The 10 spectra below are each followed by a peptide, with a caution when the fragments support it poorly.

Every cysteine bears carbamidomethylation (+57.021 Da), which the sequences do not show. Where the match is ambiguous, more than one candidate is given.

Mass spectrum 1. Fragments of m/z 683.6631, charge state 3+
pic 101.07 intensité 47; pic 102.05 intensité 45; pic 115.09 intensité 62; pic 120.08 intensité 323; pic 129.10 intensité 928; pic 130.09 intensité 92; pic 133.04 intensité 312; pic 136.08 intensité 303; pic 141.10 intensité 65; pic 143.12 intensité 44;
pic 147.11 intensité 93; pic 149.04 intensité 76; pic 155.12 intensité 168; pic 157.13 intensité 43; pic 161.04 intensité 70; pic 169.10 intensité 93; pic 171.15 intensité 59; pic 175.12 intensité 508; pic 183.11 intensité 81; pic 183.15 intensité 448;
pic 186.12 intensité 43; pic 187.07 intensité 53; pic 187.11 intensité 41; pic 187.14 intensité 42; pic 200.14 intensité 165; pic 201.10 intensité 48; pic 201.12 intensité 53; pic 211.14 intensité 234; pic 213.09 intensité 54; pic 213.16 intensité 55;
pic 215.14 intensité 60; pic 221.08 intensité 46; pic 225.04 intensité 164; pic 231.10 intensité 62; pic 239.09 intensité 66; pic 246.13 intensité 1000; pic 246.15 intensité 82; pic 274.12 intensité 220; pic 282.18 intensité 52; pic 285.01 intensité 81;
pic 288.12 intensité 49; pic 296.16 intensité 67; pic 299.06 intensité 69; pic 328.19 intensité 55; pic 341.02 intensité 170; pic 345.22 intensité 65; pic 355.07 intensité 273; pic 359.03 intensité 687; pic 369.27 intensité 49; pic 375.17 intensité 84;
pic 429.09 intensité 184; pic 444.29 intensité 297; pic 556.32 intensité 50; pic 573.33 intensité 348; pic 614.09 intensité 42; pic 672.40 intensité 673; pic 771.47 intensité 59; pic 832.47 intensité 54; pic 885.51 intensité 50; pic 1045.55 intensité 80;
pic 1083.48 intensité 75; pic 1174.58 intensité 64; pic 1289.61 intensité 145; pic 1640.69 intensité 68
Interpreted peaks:
ion	m/z
y1	175.12
y2	246.15
y3	345.22
y4	444.29
y5	573.33
y6	672.40
y7	771.47
y8	885.51
y9	1045.55
y10	1174.58
y11	1289.61
b2	274.12
b3	375.17
y6-NH3++	328.19
a1	133.04
a2	246.13
internal TEG	288.12
E immonium	102.05
Top hit: CLTEGAKDECNVVEVVAR [99%]
Monoisotopic mass: 2047.9667 Da
Source protein: Nucleoplasmin-3 (NPM3, O75607)
Species: Homo sapiens

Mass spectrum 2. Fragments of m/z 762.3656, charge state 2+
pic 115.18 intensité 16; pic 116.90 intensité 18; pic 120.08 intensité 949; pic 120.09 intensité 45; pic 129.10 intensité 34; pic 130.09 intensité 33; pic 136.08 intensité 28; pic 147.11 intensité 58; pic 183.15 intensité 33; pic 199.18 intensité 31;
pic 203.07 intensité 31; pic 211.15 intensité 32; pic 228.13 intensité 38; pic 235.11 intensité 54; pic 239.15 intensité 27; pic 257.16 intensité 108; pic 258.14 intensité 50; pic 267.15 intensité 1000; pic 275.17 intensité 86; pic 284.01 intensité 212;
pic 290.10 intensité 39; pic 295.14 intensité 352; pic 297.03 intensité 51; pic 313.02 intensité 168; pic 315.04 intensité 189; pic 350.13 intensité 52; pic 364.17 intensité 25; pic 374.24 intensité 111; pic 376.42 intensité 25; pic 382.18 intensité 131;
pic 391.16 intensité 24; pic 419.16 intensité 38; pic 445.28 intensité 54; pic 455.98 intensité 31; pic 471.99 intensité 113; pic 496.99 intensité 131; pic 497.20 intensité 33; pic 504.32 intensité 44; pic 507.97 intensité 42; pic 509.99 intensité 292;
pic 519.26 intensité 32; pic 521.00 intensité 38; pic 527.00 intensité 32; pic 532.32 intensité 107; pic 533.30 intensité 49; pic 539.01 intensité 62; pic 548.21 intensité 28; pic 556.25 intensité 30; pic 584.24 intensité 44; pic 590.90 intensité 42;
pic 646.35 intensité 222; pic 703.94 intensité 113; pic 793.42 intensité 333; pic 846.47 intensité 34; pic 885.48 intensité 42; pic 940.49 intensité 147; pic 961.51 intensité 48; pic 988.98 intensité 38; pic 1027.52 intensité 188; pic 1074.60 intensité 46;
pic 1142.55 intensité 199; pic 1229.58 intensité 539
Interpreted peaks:
ion	m/z
y1	147.11
y2	275.17
y3	374.24
y4	445.28
y5	532.32
y6	646.35
y7	793.42
y8	940.49
y9	1027.52
y10	1142.55
y11	1229.58
b2	295.14
b3	382.18
b4	497.20
b5	584.24
y1-H2O	129.10
y1-NH3	130.09
y2-H2O	257.16
y2-NH3	258.14
b3-H2O	364.17
a2	267.15
a5	556.25
internal SD	203.07
internal VQ	228.13
internal FS	235.11
internal SDS	290.10
internal FSD	350.13
F immonium	120.08
Top hit: FFSDSFFNSAVQK [99%]
Monoisotopic mass: 1522.7092 Da
Source protein: Dolichyl-diphosphooligosaccharide--protein glycosyltransferase 48 kDa subunit (DDOST, P39656)
Species: Homo sapiens

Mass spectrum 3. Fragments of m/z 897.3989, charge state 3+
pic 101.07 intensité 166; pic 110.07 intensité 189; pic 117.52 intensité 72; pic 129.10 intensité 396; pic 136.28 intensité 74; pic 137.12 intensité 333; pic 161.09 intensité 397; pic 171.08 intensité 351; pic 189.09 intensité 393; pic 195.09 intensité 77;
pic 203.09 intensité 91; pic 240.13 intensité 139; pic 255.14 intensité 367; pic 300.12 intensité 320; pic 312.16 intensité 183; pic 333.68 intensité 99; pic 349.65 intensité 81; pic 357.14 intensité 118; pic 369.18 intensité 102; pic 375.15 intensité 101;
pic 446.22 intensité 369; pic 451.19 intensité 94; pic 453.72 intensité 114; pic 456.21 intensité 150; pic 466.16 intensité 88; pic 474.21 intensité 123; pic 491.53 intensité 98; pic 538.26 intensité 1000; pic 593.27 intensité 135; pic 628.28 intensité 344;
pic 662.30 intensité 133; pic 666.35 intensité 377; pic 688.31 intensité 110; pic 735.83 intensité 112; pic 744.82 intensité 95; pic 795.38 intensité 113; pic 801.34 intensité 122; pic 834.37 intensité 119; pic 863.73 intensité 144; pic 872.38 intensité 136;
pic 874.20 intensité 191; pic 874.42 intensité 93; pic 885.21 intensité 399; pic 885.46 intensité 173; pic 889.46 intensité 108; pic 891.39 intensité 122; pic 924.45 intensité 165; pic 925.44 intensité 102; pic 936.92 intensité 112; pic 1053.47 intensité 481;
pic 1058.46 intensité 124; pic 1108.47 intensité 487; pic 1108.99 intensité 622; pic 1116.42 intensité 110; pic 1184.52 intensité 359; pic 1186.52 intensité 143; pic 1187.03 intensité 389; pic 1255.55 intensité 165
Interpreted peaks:
ion	m/z
y2	255.14
y3	312.16
y5	538.26
y6	666.35
y6++	333.68
y8	924.45
y9	1053.47
y10	1184.52
y11	1255.55
y11++	628.28
y13++	735.83
y16++	872.38
y20++	1108.47
y22++	1186.52
y23+++	834.37
b2	189.09
b4	375.15
b5	474.21
y8-H2O++	453.72
b2-H2O	171.08
b3-H2O	300.12
b4-H2O	357.14
b5-H2O	456.21
b15-NH3++	744.82
a2	161.09
a5	446.22
precursor-NH3+++	891.39
internal GH	195.09
internal AM	203.09
Q immonium	101.07
H immonium	110.07
Top hit: TSEGVTNEKGTDSQAMEEEKPEGHV as its M+1 isotope [80%]; else TSEGVTN(+0.98)EKGTDSQAMEEEKPEGHV [10%]
Source protein: Peptidyl-prolyl cis-trans isomerase FKBP5 (FKBP5, Q13451)
Species: Homo sapiens

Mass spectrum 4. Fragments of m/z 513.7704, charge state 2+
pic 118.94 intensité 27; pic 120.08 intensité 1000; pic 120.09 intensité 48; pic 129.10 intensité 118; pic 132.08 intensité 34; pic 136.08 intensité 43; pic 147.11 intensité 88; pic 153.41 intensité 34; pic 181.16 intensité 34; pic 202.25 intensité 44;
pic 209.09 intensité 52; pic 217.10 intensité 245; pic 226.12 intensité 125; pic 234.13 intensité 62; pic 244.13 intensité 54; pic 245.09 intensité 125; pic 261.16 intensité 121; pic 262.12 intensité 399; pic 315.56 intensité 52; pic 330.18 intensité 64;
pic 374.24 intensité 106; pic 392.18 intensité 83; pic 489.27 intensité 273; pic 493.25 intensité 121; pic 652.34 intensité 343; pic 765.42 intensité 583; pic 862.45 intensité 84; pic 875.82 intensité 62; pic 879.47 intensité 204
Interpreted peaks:
ion	m/z
y1	147.11
y2	261.16
y3	374.24
y4	489.27
y5	652.34
y6	765.42
y7	879.47
b2	262.12
y1-H2O	129.10
y2-NH3	244.13
y7-NH3	862.45
b2-NH3	245.09
a2	234.13
internal LYD	392.18
F immonium	120.08
Y immonium	136.08
Top hit: FNLYDLNK [70%]; else FNLYDINK [30%]

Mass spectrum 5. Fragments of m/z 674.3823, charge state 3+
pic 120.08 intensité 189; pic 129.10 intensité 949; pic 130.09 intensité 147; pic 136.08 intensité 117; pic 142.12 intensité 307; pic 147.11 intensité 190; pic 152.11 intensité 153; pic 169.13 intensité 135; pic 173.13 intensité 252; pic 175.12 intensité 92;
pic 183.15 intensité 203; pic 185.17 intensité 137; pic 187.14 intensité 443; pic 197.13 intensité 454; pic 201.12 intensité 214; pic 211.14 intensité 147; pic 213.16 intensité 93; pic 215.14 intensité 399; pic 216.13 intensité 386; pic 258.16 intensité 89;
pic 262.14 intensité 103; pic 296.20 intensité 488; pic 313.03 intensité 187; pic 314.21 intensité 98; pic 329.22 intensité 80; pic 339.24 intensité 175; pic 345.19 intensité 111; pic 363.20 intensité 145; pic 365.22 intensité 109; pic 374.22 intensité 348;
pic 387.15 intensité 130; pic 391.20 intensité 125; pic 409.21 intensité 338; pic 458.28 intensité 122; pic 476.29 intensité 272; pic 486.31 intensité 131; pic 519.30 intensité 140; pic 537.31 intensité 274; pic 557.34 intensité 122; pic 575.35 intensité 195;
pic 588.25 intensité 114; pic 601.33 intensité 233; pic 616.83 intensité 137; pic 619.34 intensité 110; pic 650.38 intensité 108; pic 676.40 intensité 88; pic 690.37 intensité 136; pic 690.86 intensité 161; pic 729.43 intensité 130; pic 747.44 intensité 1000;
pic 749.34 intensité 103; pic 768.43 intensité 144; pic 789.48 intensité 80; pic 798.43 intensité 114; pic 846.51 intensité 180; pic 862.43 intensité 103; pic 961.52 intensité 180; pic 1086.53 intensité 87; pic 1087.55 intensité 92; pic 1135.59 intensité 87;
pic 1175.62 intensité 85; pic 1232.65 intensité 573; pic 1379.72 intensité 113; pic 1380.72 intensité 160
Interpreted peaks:
ion	m/z
y1	147.11
y2	262.14
y3	409.21
y4	537.31
y5	650.38
y6	747.44
y6++	374.22
y7	846.51
y10	1135.59
y11	1232.65
y11++	616.83
y12	1379.72
y12++	690.37
b2	215.14
b3	314.21
b7	789.48
b11	1175.62
y1-H2O	129.10
y1-NH3	130.09
y3-H2O	391.20
y4-H2O	519.30
y6-H2O	729.43
y6-H2O++	365.22
b2-H2O	197.13
b3-H2O	296.20
a2	187.14
internal TV-CO	173.13
internal PI-CO	183.15
internal VL-CO	185.17
internal TV	201.12
internal PI	211.14
internal VL	213.16
internal SK	216.13
internal LSK	329.22
internal PIK	339.24
internal SKF-H2O	345.19
internal SKF	363.20
internal PSSD	387.15
internal LSKF	476.29
internal PIKF	486.31
internal PIKFD	601.33
F immonium	120.08
y12++ M+1	690.86
y12 M+1	1380.72
Top hit: LTVLSKFPSSDVPIKFDK [99%]
Monoisotopic mass: 2020.1245 Da
Source protein: Complement C1q and tumor necrosis factor-related protein 9B (C1QTNF9B, B2RNN3)
Species: Homo sapiens

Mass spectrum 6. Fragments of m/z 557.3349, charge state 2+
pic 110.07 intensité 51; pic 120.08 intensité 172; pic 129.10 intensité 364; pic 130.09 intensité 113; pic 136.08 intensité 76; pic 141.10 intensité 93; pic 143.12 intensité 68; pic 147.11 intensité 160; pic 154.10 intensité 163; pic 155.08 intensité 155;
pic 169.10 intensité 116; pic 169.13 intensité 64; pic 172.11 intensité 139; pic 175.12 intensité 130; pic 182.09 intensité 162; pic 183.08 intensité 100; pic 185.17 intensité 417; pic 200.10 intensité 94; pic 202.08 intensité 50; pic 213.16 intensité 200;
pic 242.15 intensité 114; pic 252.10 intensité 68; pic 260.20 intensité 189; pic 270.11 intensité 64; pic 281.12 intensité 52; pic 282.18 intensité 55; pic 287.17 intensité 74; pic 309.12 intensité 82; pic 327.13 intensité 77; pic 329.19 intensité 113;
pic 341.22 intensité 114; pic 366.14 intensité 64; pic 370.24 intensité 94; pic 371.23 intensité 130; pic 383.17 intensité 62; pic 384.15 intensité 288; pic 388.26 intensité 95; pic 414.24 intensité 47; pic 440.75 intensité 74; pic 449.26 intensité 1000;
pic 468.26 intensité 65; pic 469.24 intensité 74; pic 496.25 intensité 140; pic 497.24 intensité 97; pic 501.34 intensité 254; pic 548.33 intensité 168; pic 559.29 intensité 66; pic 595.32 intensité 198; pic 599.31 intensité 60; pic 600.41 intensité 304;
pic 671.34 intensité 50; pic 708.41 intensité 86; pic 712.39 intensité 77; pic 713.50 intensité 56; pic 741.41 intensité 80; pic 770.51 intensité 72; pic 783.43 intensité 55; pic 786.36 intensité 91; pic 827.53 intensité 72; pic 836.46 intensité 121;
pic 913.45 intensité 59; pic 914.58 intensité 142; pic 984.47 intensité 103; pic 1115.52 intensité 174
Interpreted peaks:
ion	m/z
y1	147.11
y2	260.20
y3	388.26
y4	501.34
y5	600.41
y7	770.51
y8	827.53
y9	914.58
b2	200.10
y1-H2O	129.10
y1-NH3	130.09
y3-H2O	370.24
y3-NH3	371.23
b2-H2O	182.09
b2-NH3	183.08
b3-NH3	270.11
b4-NH3	327.13
b5-H2O	383.17
b5-NH3	384.15
b6-H2O	496.25
b7-H2O	595.32
b8-H2O	708.41
b9-H2O	836.46
a2	172.11
precursor-H2O++	548.33
internal IV-CO	185.17
internal SGG	202.08
internal IV	213.16
internal LQ	242.15
internal VLQ	341.22
Top hit: QASGGIVLQLK [99%]
Monoisotopic mass: 1112.6554 Da
Source protein: Complement C1q and tumor necrosis factor-related protein 9A (C1QTNF9, P0C862)
Species: Homo sapiens

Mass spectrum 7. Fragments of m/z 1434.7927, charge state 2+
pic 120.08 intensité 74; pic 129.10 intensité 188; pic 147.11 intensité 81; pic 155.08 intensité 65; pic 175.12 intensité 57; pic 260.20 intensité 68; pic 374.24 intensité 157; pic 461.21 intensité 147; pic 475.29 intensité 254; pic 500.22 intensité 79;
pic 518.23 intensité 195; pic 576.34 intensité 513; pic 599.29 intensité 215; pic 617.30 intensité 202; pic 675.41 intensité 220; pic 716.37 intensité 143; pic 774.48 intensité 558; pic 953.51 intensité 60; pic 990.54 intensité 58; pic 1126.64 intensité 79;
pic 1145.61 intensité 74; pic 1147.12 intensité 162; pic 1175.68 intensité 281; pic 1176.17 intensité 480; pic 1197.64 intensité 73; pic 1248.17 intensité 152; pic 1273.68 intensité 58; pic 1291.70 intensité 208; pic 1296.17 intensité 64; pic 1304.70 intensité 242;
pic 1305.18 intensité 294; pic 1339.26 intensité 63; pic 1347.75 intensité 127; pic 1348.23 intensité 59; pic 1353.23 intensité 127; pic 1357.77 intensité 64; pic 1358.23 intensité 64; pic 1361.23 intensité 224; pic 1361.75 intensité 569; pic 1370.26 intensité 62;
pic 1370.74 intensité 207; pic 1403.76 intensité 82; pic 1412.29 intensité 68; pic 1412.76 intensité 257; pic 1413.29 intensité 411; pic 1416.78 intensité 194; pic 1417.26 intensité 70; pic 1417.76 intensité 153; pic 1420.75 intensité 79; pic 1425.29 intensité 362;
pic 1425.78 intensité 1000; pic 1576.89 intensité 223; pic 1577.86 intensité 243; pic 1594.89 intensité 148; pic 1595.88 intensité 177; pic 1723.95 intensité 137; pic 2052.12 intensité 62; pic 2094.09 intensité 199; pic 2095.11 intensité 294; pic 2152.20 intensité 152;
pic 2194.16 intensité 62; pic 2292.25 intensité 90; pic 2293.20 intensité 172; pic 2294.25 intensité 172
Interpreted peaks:
ion	m/z
y1	147.11
y2	260.20
y3	374.24
y4	475.29
y5	576.34
y6	675.41
y7	774.48
y9	990.54
y12	1291.70
y14	1594.89
b13	1577.86
b18	2095.11
b19	2194.16
b20	2293.20
b20++	1147.12
b21++	1197.64
b22++	1248.17
b23++	1305.18
b24++	1361.75
y1-H2O	129.10
y12-H2O	1273.68
y14-H2O	1576.89
b12-H2O	1403.76
b23-H2O++	1296.17
b24-NH3++	1353.23
precursor-H2O++	1425.78
internal GP	155.08
F immonium	120.08
y14 M+1	1595.88
Top hit: VLSLEPQHELKFRGPFTDVVTTNLK [90%]
Monoisotopic mass: 2867.5545 Da
Source protein: Vesicle-associated membrane protein-associated protein B/C (VAPB, O95292)
Species: Homo sapiens

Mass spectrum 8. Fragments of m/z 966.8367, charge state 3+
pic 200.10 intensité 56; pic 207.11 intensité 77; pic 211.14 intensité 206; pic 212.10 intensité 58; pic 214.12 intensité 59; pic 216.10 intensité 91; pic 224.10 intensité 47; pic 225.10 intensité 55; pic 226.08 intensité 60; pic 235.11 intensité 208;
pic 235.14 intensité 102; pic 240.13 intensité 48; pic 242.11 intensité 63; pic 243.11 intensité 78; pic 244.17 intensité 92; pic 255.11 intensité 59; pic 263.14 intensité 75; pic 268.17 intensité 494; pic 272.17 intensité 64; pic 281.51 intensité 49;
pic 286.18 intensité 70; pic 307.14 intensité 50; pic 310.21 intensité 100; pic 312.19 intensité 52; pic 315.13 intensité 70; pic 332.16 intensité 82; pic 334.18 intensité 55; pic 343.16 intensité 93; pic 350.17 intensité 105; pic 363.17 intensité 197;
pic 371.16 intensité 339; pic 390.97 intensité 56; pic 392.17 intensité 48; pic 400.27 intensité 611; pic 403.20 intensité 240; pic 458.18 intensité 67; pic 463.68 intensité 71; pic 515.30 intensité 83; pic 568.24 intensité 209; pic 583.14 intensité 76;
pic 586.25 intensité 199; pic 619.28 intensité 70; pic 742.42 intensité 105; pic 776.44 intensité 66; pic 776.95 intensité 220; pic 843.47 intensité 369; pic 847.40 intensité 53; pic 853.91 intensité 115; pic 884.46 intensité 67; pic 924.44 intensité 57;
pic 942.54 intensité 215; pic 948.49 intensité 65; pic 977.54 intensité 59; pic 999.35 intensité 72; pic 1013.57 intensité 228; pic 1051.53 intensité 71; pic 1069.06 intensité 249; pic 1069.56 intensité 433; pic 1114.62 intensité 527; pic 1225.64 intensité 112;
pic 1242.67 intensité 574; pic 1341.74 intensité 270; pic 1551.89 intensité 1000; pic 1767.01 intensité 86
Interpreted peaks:
ion	m/z
y2	244.17
y3	400.27
y4	515.30
y6	742.42
y7	843.47
y8	942.54
y9	1013.57
y10	1114.62
y11	1242.67
y12	1341.74
y14	1551.89
y14++	776.44
y16	1767.01
y17++	948.49
y20++	1069.06
y23++	1225.64
b3	286.18
b3-H2O	268.17
internal AQ	200.10
internal YA-CO	207.11
internal PL	211.14
internal NP	212.10
internal SQ	216.10
internal PSG-H2O	224.10
internal YA	235.11
internal VY-CO	235.14
internal PSG	242.11
internal QN	243.11
internal VY	263.14
internal PLV	310.21
internal SVY-H2O	332.16
internal VYA	334.18
internal NID	343.16
internal SVY	350.17
internal YAQ	363.17
internal PSGE	371.16
internal PSGES	458.18
internal PSGESQ	586.25
y20++ M+1	1069.56
Top hit: VSVYAQNPSGESQPLVQTAVTNIDRPK [99%]
Monoisotopic mass: 2897.4883 Da
Source protein: Fibronectin (FN1, P02751)
Species: Homo sapiens

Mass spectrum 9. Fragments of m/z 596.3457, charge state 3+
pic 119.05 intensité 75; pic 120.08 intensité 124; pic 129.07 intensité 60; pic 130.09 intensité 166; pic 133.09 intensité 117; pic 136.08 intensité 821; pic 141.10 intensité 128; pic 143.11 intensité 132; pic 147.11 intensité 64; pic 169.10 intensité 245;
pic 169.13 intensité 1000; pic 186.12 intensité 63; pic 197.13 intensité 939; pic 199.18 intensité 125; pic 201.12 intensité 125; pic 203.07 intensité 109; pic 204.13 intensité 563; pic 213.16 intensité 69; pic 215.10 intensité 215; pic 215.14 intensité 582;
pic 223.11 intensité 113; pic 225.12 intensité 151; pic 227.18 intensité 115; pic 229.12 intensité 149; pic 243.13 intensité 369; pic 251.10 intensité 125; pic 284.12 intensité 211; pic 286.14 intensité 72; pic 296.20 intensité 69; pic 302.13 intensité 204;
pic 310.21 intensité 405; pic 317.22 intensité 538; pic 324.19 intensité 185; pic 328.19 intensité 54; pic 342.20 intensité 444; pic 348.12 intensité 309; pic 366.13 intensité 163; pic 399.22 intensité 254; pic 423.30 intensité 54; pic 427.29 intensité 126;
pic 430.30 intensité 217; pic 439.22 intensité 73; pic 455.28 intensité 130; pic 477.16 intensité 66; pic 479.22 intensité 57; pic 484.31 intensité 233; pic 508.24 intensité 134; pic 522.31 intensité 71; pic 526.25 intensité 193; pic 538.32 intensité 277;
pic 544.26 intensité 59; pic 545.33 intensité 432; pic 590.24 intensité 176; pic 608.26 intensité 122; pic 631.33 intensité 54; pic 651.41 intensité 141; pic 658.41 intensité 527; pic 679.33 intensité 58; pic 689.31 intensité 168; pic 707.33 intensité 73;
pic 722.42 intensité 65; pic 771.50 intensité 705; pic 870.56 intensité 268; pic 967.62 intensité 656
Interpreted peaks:
ion	m/z
y2	204.13
y3	317.22
y4	430.30
y5	545.33
y6	658.41
y7	771.50
y8	870.56
y9	967.62
y9++	484.31
b2	243.13
b3	342.20
b5	544.26
b6	707.33
y2-H2O	186.12
b2-H2O	225.12
b3-H2O	324.19
b4-H2O	439.22
b5-H2O	526.25
b6-H2O	689.31
a2	215.14
a6	679.33
internal PV-CO	169.13
internal PV	197.13
internal IL-CO	199.18
internal LD-CO	201.12
internal DS	203.07
internal IV	213.16
internal VD	215.10
internal SY-CO	223.11
internal IL	227.18
internal LD	229.12
internal SY	251.10
internal VDS-H2O	284.12
internal VDS	302.13
internal LPV	310.21
internal IVD	328.19
internal DSY-H2O	348.12
internal DSY	366.13
internal LPVI	423.30
internal ILDI	455.28
internal DSYL	479.22
internal PVILD	538.32
internal PVILDI	651.41
Y immonium	136.08
Top hit: EIVDSYLPVILDIIKG [99%]
Monoisotopic mass: 1786.0128 Da
Source protein: Prosaposin (PSAP, P07602)
Species: Homo sapiens

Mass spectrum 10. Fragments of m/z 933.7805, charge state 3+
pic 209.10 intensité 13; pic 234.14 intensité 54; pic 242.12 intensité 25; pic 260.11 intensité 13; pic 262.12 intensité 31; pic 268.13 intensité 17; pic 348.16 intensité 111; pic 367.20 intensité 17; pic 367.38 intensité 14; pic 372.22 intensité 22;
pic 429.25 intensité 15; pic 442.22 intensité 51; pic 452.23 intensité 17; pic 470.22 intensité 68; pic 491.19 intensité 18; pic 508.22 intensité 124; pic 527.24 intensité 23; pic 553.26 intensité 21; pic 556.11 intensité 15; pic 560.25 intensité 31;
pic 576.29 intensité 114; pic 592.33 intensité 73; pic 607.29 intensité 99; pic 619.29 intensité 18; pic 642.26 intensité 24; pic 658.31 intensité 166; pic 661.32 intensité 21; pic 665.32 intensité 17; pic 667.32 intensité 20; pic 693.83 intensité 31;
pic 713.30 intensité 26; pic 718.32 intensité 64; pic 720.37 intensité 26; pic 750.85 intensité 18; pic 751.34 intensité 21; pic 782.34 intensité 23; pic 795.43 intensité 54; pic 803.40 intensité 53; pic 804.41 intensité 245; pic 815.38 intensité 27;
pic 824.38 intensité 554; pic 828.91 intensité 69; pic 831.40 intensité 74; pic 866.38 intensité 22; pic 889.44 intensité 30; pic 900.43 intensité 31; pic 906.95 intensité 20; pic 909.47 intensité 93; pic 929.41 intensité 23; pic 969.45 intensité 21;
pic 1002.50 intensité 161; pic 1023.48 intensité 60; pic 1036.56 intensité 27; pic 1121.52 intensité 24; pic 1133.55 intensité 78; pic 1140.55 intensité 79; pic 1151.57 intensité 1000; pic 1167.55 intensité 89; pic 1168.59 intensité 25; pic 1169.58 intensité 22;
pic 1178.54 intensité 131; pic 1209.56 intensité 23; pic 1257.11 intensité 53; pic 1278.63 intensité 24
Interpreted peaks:
ion	m/z
y2	234.14
y4	508.22
y5	607.29
y6	720.37
y10	1121.52
y11	1178.54
y12++	658.31
y13++	693.83
y14++	750.85
y15++	824.38
y4-NH3	491.19
y7-H2O	803.40
y15-H2O++	815.38
internal FNAH	470.22
Top hit: NLCLHFNPRFNAHGDANTIVCNSK [90%]
Monoisotopic mass: 2798.3129 Da
Source protein: Galectin-1 (LGALS1, P09382)
Species: Homo sapiens

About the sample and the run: This sample is of Homo sapiens origin. The technique used to fragment the peptides was HCD.